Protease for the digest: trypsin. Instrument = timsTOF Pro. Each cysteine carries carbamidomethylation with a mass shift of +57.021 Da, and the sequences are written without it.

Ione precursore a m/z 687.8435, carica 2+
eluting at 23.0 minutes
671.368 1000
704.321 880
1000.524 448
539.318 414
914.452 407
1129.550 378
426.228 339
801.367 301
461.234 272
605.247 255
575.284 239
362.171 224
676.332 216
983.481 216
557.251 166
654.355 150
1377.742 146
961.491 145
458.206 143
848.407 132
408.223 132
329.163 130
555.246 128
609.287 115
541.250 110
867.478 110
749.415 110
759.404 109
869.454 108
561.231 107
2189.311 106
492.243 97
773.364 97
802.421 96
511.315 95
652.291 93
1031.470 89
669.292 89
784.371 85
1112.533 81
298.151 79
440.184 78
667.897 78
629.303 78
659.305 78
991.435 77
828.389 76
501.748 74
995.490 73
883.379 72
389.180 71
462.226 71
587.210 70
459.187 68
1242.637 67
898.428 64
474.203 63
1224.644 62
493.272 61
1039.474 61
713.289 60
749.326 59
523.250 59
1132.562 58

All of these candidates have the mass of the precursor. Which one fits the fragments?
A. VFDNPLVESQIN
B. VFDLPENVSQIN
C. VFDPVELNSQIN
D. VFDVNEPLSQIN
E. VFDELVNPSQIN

Candidate D, VFDVNEPLSQIN.

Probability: 99%
Interpreted peaks:
b(3) 362.17
b(4) 461.23
internal PLSQI 539.32
b(5) 575.28
y(6)-NH3 654.36
y(6) 671.37
b(6) 704.32
b(7) 801.37
b(8) 914.45
b(9)-H2O 983.48
b(10)-NH3 1112.53
b(10) 1129.55
b(11)-H2O 1224.64
b(11) 1242.64